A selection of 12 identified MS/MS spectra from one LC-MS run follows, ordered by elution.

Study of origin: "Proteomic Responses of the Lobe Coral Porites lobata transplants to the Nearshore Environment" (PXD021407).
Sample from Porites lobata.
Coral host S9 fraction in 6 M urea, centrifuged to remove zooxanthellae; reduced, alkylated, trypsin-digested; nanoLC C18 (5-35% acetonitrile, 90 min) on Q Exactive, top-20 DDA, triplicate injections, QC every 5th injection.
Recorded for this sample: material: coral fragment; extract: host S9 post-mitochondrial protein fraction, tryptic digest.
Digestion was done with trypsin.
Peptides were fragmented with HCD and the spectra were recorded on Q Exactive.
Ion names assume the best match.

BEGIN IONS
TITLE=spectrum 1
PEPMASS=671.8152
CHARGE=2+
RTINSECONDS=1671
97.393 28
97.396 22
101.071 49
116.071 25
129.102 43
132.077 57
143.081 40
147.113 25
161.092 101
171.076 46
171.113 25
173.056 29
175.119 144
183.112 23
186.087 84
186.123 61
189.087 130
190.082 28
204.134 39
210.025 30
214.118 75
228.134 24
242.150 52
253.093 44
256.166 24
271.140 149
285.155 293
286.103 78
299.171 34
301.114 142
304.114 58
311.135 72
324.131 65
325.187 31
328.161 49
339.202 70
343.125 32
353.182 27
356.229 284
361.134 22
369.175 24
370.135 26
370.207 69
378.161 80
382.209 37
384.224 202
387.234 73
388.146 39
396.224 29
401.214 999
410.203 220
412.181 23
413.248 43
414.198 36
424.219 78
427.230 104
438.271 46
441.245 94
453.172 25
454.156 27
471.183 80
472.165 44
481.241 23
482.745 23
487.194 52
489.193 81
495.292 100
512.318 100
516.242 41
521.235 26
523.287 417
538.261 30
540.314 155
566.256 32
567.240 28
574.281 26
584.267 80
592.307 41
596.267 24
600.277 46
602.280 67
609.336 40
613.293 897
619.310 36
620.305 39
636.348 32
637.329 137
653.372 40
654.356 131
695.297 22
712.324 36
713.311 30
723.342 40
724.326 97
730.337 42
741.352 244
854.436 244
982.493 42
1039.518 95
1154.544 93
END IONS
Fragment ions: 175.119 (y(1)), 401.214 (y(3)), 516.242 (y(4)), 613.293 (y(5)), 741.352 (y(6)), 854.436 (y(7)), 982.493 (y(8)), 1039.518 (y(9)), 1154.544 (y(10)), 189.087 (b(2)), 304.114 (b(3)), 361.134 (b(4)), 489.193 (b(5)), 602.280 (b(6)), 730.337 (b(7)), 596.267 (y(5)-NH3), 723.342 (y(6)-H2O), 724.326 (y(6)-NH3), 482.745 (y(8)-H2O²⁺), 171.076 (b(2)-H2O), 286.103 (b(3)-H2O), 343.125 (b(4)-H2O), 471.183 (b(5)-H2O), 472.165 (b(5)-NH3), 584.267 (b(6)-H2O), 712.324 (b(7)-H2O), 713.311 (b(7)-NH3), 161.092 (a(2)), 574.281 (a(6)), 173.056 (internal-DG), 186.087 (internal-GQ), 242.150 (internal-QL), 299.171 (internal-GQL), 301.114 (internal-DGQ), 339.202 (internal-LQP), 370.207 (internal-QLQ), 388.146 (internal-SDGQ), 414.198 (internal-DGQL), 427.230 (internal-GQLQ), 101.071 (imm Q)
Proposed peptides:
1. TSDGQLQPDPER, secure
Share of listed intensity explained: 53% | Backbone bonds with an ion: 9 of 11 | Neutral mass: 1341.616 Da

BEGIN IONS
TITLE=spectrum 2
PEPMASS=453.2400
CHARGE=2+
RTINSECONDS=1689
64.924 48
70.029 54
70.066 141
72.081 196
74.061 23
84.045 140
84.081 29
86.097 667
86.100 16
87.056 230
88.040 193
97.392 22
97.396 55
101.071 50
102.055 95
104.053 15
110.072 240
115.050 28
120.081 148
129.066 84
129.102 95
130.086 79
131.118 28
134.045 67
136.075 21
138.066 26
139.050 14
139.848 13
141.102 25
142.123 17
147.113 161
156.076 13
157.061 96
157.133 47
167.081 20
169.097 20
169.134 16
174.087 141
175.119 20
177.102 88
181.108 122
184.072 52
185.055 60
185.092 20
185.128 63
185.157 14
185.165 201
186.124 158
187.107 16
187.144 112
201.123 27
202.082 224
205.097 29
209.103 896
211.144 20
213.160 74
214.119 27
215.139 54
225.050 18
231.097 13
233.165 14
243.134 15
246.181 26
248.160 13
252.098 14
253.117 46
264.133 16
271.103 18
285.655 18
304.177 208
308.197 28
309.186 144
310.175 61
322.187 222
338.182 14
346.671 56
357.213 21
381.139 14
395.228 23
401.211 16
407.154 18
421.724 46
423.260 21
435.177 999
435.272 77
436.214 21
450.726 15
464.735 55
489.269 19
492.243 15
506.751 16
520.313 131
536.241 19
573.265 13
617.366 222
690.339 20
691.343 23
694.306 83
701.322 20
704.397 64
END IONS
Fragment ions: 147.113 (y(1)), 310.175 (y(2)), 423.260 (y(3)), 520.313 (y(4)), 617.366 (y(5)), 309.186 (y(5)²⁺), 704.397 (y(6)), 202.082 (b(2)), 129.102 (y(1)-H2O), 130.086 (y(1)-NH3), 184.072 (b(2)-H2O), 185.055 (b(2)-NH3), 271.103 (b(3)-H2O), 87.056 (a(1)), 174.087 (a(2)), 308.197 (internal-PPL), 395.228 (internal-SPPL), 70.066 (imm P), 84.081 (imm K-NH3), 86.097 (imm L/I), 136.075 (imm Y)
Proposed peptides:
1. NSSPPLYK, secure
Share of listed intensity explained: 30% | Backbone bonds with an ion: 6 of 7 | Neutral mass: 904.465 Da

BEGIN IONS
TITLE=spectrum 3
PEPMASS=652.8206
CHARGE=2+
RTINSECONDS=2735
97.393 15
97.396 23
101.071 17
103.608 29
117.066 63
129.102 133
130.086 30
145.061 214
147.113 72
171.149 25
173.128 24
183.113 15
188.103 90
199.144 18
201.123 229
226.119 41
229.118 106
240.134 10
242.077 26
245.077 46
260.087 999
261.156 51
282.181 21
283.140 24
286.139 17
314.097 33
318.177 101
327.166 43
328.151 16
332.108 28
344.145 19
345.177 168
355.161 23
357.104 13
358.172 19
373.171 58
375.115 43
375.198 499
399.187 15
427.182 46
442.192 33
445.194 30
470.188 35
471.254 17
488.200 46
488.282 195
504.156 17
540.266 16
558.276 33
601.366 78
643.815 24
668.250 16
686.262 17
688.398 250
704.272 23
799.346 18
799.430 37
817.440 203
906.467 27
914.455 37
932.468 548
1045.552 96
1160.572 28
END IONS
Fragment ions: 147.113 (y(1)), 261.156 (y(2)), 318.177 (y(3)), 375.198 (y(4)), 488.282 (y(5)), 601.366 (y(6)), 688.398 (y(7)), 817.440 (y(8)), 932.468 (y(9)), 1045.552 (y(10)), 1160.572 (y(11)), 145.061 (b(2)), 260.087 (b(3)), 373.171 (b(4)), 488.200 (b(5)), 704.272 (b(7)), 129.102 (y(1)-H2O), 130.086 (y(1)-NH3), 358.172 (y(4)-NH3), 471.254 (y(5)-NH3), 799.430 (y(8)-H2O), 914.455 (y(9)-H2O), 242.077 (b(3)-H2O), 355.161 (b(4)-H2O), 470.188 (b(5)-H2O), 686.262 (b(7)-H2O), 799.346 (b(8)-H2O), 117.066 (a(2)), 345.177 (a(4)), 643.815 (parent-H2O²⁺), 173.128 (internal-SL-CO), 183.113 (internal-SL-H2O), 201.123 (internal-SL), 229.118 (internal-DI), 245.077 (internal-DE), 286.139 (internal-GDI), 314.097 (internal-DES-H2O), 332.108 (internal-DES), 344.145 (internal-DID), 445.194 (internal-IDES)
Proposed peptides:
1. SGDIDESLIGGNK, secure
Share of listed intensity explained: 88% | Backbone bonds with an ion: 11 of 12 | Neutral mass: 1303.627 Da

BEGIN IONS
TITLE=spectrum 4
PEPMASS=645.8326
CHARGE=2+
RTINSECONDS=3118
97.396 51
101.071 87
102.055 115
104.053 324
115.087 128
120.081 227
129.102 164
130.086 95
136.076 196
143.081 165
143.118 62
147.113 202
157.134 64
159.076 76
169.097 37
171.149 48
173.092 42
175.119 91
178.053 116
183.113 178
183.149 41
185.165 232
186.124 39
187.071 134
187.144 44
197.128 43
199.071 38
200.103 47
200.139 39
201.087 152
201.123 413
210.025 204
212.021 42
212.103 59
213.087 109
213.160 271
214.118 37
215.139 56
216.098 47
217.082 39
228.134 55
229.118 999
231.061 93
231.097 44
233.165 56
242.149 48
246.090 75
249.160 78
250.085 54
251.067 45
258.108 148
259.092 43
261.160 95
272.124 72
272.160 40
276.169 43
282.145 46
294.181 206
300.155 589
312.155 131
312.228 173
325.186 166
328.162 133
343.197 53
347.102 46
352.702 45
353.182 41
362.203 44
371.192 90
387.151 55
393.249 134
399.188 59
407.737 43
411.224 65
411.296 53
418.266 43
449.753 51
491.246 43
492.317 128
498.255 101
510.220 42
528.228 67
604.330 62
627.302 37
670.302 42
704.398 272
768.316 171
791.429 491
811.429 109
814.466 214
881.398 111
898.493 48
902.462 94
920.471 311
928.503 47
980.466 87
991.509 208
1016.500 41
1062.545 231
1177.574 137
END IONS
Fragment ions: 147.113 (y(1)), 294.181 (y(2)), 393.249 (y(3)), 492.317 (y(4)), 704.398 (y(6)), 352.702 (y(6)²⁺), 791.429 (y(7)), 920.471 (y(8)), 991.509 (y(9)), 1062.545 (y(10)), 1177.574 (y(11)), 229.118 (b(2)), 300.155 (b(3)), 371.192 (b(4)), 129.102 (y(1)-H2O), 130.086 (y(1)-NH3), 276.169 (y(2)-H2O), 902.462 (y(8)-H2O), 282.145 (b(3)-H2O), 353.182 (b(4)-H2O), 201.123 (a(2)), 272.160 (a(3)), 343.197 (a(4)), 115.087 (internal-AA-CO), 143.081 (internal-AA), 159.076 (internal-DA-CO), 173.092 (internal-AE-CO), 187.071 (internal-DA), 199.071 (internal-ES-H2O), 201.087 (internal-AE), 213.087 (internal-PD), 217.082 (internal-ES), 258.108 (internal-DAA), 272.124 (internal-AAE), 312.155 (internal-PDV), 387.151 (internal-DAAE), 399.188 (internal-SPDV), 411.224 (internal-PDVV), 102.055 (imm E), 120.081 (imm F)
Proposed peptides:
1. IDAAESPDVVFK, secure
Share of listed intensity explained: 57% | Backbone bonds with an ion: 10 of 11 | Neutral mass: 1289.651 Da

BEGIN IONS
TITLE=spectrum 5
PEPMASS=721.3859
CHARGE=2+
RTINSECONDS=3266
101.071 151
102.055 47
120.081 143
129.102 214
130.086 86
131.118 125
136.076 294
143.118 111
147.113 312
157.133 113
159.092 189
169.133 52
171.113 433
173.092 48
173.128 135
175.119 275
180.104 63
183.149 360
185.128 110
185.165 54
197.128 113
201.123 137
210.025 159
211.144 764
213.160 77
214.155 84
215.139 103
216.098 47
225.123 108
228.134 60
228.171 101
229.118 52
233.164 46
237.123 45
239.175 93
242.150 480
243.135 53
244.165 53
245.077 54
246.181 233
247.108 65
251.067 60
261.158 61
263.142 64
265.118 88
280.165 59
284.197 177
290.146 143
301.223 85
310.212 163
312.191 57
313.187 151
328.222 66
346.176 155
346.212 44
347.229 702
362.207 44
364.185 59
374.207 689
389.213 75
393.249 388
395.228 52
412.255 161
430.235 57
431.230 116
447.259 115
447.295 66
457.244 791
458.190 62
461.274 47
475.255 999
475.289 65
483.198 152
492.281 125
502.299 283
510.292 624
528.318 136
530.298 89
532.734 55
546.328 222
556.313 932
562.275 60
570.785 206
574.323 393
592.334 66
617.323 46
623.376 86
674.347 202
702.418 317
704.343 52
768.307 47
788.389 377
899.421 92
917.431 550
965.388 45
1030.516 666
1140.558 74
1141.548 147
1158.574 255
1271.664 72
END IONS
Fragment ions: 175.119 (y(1)), 290.146 (y(2)), 389.213 (y(3)), 502.299 (y(4)), 617.323 (y(5)), 674.347 (y(6)), 788.389 (y(7)), 917.431 (y(8)), 1030.516 (y(9)), 1158.574 (y(10)), 1271.664 (y(11)), 171.113 (b(2)), 284.197 (b(3)), 412.255 (b(4)), 899.421 (y(8)-H2O), 1140.558 (y(10)-H2O), 1141.548 (y(10)-NH3), 570.785 (y(10)-H2O²⁺), 395.228 (b(4)-NH3), 143.118 (a(2)), 313.187 (internal-AIQ), 101.071 (imm Q), 102.055 (imm E)
Proposed peptides:
1. VAIQLENGDLVDR, secure
Share of listed intensity explained: 26% | Backbone bonds with an ion: 11 of 12 | Neutral mass: 1440.757 Da

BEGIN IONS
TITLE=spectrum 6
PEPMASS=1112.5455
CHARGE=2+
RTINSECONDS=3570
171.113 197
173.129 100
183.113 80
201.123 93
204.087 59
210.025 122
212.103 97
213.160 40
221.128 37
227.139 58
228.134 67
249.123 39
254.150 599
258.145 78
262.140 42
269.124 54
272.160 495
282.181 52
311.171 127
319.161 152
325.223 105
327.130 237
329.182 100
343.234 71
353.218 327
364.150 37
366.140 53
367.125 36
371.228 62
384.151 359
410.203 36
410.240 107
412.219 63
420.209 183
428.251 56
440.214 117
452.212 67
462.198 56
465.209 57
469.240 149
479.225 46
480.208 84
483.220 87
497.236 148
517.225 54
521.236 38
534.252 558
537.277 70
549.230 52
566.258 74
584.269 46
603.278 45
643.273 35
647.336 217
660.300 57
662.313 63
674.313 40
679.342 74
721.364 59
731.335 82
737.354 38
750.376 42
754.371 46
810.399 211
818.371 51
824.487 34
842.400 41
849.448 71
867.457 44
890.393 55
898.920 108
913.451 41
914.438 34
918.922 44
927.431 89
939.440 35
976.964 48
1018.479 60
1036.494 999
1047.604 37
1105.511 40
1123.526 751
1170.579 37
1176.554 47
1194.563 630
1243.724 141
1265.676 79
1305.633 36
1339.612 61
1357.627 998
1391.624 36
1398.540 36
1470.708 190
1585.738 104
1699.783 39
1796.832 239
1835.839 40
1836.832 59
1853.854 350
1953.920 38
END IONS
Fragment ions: 262.140 (y(2)), 319.161 (y(3)), 420.209 (y(4)), 534.252 (y(5)), 647.336 (y(6)), 810.399 (y(7)), 939.440 (y(8)), 1036.494 (y(9)), 1123.526 (y(10)), 1194.563 (y(11)), 1357.627 (y(12)), 1470.708 (y(13)), 1585.738 (y(14)), 1699.783 (y(15)), 1796.832 (y(16)), 898.920 (y(16)²⁺), 1853.854 (y(17)), 927.431 (y(17)²⁺), 976.964 (y(18)²⁺), 171.113 (b(2)), 272.160 (b(3)), 371.228 (b(4)), 428.251 (b(5)), 754.371 (b(8)), 867.457 (b(9)), 517.225 (y(5)-NH3), 1018.479 (y(9)-H2O), 1105.511 (y(10)-H2O), 1176.554 (y(11)-H2O), 1339.612 (y(12)-H2O), 1835.839 (y(17)-H2O), 1836.832 (y(17)-NH3), 918.922 (y(17)-NH3²⁺), 254.150 (b(3)-H2O), 353.218 (b(4)-H2O), 410.240 (b(5)-H2O), 849.448 (b(9)-H2O), 1170.579 (b(12)-H2O), 343.234 (a(4)), 173.129 (internal-VT-CO), 183.113 (internal-VT-H2O), 201.123 (internal-VT), 212.103 (internal-PN), 228.134 (internal-IN), 258.145 (internal-TVG), 269.124 (internal-GPN), 311.171 (internal-INT-H2O), 327.130 (internal-PND), 329.182 (internal-INT), 384.151 (internal-GPND), 440.214 (internal-PNDI), 603.278 (internal-PNDIY), 674.313 (internal-PNDIYA)
Proposed peptides:
1. AVTVGPNDIYASPEYINTGDK, secure
Share of listed intensity explained: 78% | Backbone bonds with an ion: 18 of 20 | Neutral mass: 2223.076 Da

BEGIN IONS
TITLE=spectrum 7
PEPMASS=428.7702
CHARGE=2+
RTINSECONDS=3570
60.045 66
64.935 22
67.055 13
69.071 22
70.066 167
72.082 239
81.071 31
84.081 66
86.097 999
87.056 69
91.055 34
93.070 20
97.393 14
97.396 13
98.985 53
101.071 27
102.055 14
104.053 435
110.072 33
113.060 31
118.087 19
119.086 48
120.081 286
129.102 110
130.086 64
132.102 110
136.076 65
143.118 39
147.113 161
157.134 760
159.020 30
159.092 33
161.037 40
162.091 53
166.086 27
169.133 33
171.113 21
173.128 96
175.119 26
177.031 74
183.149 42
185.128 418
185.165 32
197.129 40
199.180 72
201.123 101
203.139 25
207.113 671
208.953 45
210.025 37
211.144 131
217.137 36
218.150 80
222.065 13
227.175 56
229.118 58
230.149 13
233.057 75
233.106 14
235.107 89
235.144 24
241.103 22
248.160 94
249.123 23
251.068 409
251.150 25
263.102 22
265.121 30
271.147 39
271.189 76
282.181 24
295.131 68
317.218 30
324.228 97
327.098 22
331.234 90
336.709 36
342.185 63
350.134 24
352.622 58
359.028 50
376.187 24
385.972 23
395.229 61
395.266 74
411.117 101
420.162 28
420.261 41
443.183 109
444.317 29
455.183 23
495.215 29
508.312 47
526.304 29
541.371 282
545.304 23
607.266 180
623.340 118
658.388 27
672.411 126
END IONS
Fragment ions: 147.113 (y(1)), 218.150 (y(2)), 331.234 (y(3)), 444.317 (y(4)), 541.371 (y(5)), 271.189 (y(5)²⁺), 672.411 (y(6)), 336.709 (y(6)²⁺), 185.128 (b(2)), 526.304 (b(5)), 129.102 (y(1)-H2O), 130.086 (y(1)-NH3), 201.123 (y(2)-NH3), 157.134 (a(2)), 183.149 (internal-PL-CO), 199.180 (internal-LL-CO), 211.144 (internal-PL), 227.175 (internal-LL), 324.228 (internal-PLL), 342.185 (internal-LMP), 395.266 (internal-PLLA), 70.066 (imm P), 84.081 (imm K-NH3), 86.097 (imm L/I), 104.053 (imm M)
Proposed peptides:
1. ALMPLLAK, secure
Share of listed intensity explained: 50% | Backbone bonds with an ion: 6 of 7 | Neutral mass: 855.526 Da

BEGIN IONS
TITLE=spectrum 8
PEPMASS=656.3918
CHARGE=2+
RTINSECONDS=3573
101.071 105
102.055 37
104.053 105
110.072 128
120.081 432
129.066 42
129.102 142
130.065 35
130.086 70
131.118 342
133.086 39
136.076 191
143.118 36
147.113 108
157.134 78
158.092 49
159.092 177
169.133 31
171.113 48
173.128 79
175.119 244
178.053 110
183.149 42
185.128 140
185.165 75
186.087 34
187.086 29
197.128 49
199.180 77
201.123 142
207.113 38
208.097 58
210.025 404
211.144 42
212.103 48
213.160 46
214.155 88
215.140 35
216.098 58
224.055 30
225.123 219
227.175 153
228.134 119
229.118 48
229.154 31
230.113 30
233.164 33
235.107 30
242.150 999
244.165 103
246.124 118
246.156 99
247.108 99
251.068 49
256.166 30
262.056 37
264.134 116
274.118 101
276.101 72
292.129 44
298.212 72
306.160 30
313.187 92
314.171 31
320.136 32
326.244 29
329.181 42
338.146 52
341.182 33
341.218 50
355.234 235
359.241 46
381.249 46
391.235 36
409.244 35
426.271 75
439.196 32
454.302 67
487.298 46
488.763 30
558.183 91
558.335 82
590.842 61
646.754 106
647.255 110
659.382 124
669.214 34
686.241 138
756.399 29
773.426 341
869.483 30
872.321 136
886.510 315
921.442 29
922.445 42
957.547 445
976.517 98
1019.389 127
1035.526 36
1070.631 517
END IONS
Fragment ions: 175.119 (y(1)), 246.156 (y(2)), 359.241 (y(3)), 487.298 (y(4)), 558.335 (y(5)), 659.382 (y(6)), 773.426 (y(7)), 886.510 (y(8)), 957.547 (y(9)), 1070.631 (y(10)), 242.150 (b(2)), 355.234 (b(3)), 426.271 (b(4)), 158.092 (y(1)-NH3), 756.399 (y(7)-NH3), 869.483 (y(8)-NH3), 590.842 (y(11)-H2O²⁺), 225.123 (b(2)-NH3), 409.244 (b(4)-NH3), 214.155 (a(2)), 298.212 (internal-LAL), 313.187 (internal-QLA), 329.181 (internal-LNT), 101.071 (imm Q)
Proposed peptides:
1. LQLALNTAQLAR, secure
Share of listed intensity explained: 41% | Backbone bonds with an ion: 10 of 11 | Neutral mass: 1310.769 Da

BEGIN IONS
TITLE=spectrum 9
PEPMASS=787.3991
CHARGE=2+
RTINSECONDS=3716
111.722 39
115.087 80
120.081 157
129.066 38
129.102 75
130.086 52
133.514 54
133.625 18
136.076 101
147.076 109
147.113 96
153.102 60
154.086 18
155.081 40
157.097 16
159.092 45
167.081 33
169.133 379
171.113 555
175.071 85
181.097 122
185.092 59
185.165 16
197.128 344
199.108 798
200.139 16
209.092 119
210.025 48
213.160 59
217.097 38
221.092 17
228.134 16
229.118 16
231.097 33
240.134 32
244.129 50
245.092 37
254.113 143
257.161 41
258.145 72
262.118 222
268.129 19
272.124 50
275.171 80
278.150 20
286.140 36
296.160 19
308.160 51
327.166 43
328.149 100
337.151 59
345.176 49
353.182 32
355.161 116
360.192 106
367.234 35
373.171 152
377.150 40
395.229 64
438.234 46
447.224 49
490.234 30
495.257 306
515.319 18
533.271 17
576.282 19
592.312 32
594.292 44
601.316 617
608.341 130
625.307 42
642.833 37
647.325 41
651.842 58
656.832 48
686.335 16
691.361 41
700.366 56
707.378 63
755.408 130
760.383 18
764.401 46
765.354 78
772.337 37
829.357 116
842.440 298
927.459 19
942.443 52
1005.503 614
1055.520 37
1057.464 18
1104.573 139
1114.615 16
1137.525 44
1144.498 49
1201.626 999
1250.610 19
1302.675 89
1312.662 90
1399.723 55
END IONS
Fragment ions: 147.113 (y(1)), 275.171 (y(2)), 438.234 (y(3)), 495.257 (y(4)), 608.341 (y(5)), 755.408 (y(6)), 842.440 (y(7)), 1005.503 (y(8)), 1104.573 (y(9)), 1201.626 (y(10)), 601.316 (y(10)²⁺), 1302.675 (y(11)), 651.842 (y(11)²⁺), 1399.723 (y(12)), 700.366 (y(12)²⁺), 175.071 (b(2)), 272.124 (b(3)), 373.171 (b(4)), 129.102 (y(1)-H2O), 130.086 (y(1)-NH3), 257.161 (y(2)-H2O), 258.145 (y(2)-NH3), 592.312 (y(10)-H2O²⁺), 642.833 (y(11)-H2O²⁺), 691.361 (y(12)-H2O²⁺), 254.113 (b(3)-H2O), 355.161 (b(4)-H2O), 147.076 (a(2)), 244.129 (a(3)), 345.176 (a(4)), 157.097 (internal-SP-CO), 167.081 (internal-SP-H2O), 169.133 (internal-PV-CO), 171.113 (internal-IG), 181.097 (internal-PT-H2O), 185.092 (internal-SP), 197.128 (internal-PV), 199.108 (internal-PT), 221.092 (internal-GY), 268.129 (internal-SPT-H2O), 278.150 (internal-PTP-H2O), 286.140 (internal-SPT), 296.160 (internal-PTP), 360.192 (internal-PVY), 395.229 (internal-PTPV), 447.224 (internal-PVYS), 594.292 (internal-PVYSF), 707.378 (internal-PVYSFI), 120.081 (imm F), 136.076 (imm Y)
Proposed peptides:
1. SSPTPVYSFIGYQK, secure
Share of listed intensity explained: 77% | Backbone bonds with an ion: 12 of 13 | Neutral mass: 1572.784 Da

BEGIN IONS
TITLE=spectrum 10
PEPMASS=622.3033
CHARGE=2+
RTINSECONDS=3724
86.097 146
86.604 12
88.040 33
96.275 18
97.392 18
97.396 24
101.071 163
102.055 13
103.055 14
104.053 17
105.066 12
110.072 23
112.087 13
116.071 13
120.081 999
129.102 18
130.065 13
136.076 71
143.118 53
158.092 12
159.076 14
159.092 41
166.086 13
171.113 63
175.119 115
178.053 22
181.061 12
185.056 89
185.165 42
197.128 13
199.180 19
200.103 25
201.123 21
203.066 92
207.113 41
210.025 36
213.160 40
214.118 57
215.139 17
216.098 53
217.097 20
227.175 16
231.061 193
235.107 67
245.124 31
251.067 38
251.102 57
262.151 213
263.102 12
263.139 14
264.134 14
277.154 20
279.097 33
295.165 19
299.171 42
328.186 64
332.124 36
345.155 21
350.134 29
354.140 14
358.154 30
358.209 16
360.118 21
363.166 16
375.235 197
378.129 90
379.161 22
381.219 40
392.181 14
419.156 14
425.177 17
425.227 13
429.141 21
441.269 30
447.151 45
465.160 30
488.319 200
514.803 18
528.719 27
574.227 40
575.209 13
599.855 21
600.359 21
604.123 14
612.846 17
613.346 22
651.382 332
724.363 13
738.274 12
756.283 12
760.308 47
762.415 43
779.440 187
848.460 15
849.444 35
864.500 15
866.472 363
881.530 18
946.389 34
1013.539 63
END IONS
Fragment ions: 175.119 (y(1)), 262.151 (y(2)), 375.235 (y(3)), 488.319 (y(4)), 651.382 (y(5)), 779.440 (y(6)), 866.472 (y(7)), 1013.539 (y(8)), 231.061 (b(2)), 378.129 (b(3)), 465.160 (b(4)), 756.283 (b(6)), 158.092 (y(1)-NH3), 245.124 (y(2)-NH3), 358.209 (y(3)-NH3), 762.415 (y(6)-NH3), 381.219 (y(6)-H2O²⁺), 848.460 (y(7)-H2O), 849.444 (y(7)-NH3), 425.227 (y(7)-NH3²⁺), 360.118 (b(3)-H2O), 447.151 (b(4)-H2O), 575.209 (b(5)-H2O), 738.274 (b(6)-H2O), 88.040 (a(1)), 203.066 (a(2)), 350.134 (a(3)), 199.180 (internal-II-CO), 201.123 (internal-IS), 207.113 (internal-FS-CO), 216.098 (internal-SQ), 217.097 (internal-FS-H2O), 227.175 (internal-II), 235.107 (internal-FS), 263.102 (internal-DF), 277.154 (internal-YI), 345.155 (internal-FSQ-H2O), 363.166 (internal-FSQ), 379.161 (internal-SQY), 86.097 (imm L/I), 101.071 (imm Q), 112.087 (imm R-NH3), 120.081 (imm F), 136.076 (imm Y)
Proposed peptides:
1. DDFSQYIISR, secure
Share of listed intensity explained: 74% | Backbone bonds with an ion: 8 of 9 | Neutral mass: 1242.592 Da

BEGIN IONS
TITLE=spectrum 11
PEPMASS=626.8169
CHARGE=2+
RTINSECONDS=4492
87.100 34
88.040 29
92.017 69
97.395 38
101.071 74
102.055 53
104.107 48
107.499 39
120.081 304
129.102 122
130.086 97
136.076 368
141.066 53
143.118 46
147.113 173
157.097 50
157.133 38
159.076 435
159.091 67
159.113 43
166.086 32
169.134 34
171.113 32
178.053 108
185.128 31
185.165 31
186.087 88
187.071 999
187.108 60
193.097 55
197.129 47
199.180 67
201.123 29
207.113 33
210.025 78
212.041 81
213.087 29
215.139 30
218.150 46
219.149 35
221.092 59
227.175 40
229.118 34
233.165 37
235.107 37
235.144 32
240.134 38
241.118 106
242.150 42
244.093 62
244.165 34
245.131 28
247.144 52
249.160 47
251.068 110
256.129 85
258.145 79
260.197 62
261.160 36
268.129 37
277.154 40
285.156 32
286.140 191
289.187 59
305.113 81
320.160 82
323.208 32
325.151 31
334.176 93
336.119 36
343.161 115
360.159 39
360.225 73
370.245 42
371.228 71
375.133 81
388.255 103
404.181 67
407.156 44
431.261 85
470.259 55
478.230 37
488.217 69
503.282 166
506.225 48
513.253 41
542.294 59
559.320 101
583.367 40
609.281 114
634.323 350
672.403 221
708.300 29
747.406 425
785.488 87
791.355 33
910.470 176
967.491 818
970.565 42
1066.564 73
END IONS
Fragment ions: 147.113 (y(1)), 260.197 (y(2)), 388.255 (y(3)), 503.282 (y(4)), 634.323 (y(5)), 747.406 (y(6)), 910.470 (y(7)), 967.491 (y(8)), 1066.564 (y(9)), 187.071 (b(2)), 286.140 (b(3)), 343.161 (b(4)), 506.225 (b(5)), 129.102 (y(1)-H2O), 130.086 (y(1)-NH3), 370.245 (y(3)-H2O), 371.228 (y(3)-NH3), 268.129 (b(3)-H2O), 325.151 (b(4)-H2O), 488.217 (b(5)-H2O), 88.040 (a(1)), 159.076 (a(2)), 258.145 (a(3)), 478.230 (a(5)), 143.118 (internal-AV-CO), 157.097 (internal-VG), 171.113 (internal-AV), 193.097 (internal-GY-CO), 221.092 (internal-GY), 242.150 (internal-QL), 244.093 (internal-DQ), 245.131 (internal-LM), 249.160 (internal-YL-CO), 277.154 (internal-YL), 320.160 (internal-VGY), 334.176 (internal-GYL), 360.159 (internal-LMD), 375.133 (internal-MDQ), 101.071 (imm Q), 136.076 (imm Y)
Proposed peptides:
1. DAVGYLMDQLK, secure
Share of listed intensity explained: 62% | Backbone bonds with an ion: 9 of 10 | Neutral mass: 1251.619 Da

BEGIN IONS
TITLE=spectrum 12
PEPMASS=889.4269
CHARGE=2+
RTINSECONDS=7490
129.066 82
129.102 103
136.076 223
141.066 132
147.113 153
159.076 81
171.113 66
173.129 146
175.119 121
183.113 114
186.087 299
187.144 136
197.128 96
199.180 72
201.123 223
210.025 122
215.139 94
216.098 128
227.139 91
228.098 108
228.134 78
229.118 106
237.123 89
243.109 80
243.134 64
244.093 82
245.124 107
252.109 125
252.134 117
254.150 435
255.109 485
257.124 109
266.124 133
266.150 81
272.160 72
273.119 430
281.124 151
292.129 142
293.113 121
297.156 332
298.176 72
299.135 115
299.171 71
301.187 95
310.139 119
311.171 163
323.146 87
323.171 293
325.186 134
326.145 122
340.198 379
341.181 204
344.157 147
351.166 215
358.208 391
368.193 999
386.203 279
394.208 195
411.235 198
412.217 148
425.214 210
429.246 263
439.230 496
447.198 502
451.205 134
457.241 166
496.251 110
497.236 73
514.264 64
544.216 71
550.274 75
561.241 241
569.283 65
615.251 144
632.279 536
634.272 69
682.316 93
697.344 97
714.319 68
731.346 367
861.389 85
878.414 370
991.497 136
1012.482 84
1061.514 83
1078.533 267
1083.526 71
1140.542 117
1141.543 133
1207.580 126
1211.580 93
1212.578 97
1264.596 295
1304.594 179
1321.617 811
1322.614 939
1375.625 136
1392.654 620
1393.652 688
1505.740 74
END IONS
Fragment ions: 310.139 (y(2)), 447.198 (y(3)), 561.241 (y(4)), 632.279 (y(5)), 731.346 (y(6)), 878.414 (y(7)), 991.497 (y(8)), 1078.533 (y(9)), 1207.580 (y(10)), 1264.596 (y(11)), 1321.617 (y(12)), 1392.654 (y(13)), 1505.740 (y(14)), 186.087 (b(3)), 273.119 (b(4)), 386.203 (b(5)), 457.241 (b(6)), 514.264 (b(7)), 292.129 (y(2)-H2O), 293.113 (y(2)-NH3), 544.216 (y(4)-NH3), 615.251 (y(5)-NH3), 714.319 (y(6)-NH3), 861.389 (y(7)-NH3), 1061.514 (y(9)-NH3), 1304.594 (y(12)-NH3), 1375.625 (y(13)-NH3), 255.109 (b(4)-H2O), 368.193 (b(5)-H2O), 439.230 (b(6)-H2O), 496.251 (b(7)-H2O), 682.316 (b(9)-H2O), 245.124 (a(4)), 358.208 (a(5)), 429.246 (a(6)), 129.066 (internal-GA), 141.066 (internal-AS-H2O), 159.076 (internal-AS), 171.113 (internal-VA), 173.129 (internal-SL-CO), 183.113 (internal-SL-H2O), 201.123 (internal-SL), 216.098 (internal-GAS), 244.093 (internal-GGE), 252.109 (internal-NH), 254.150 (internal-ASL-H2O), 266.124 (internal-HQ), 272.160 (internal-ASL), 299.171 (internal-LAGG), 323.146 (internal-ANH), 451.205 (internal-ANHQ), 136.076 (imm Y), 1322.614 (y(12)+i), 1393.652 (y(13)+i)
Proposed peptides:
1. GGASLAGGESLFVANHQY, secure
Share of listed intensity explained: 70% | Backbone bonds with an ion: 14 of 17 | Neutral mass: 1776.839 Da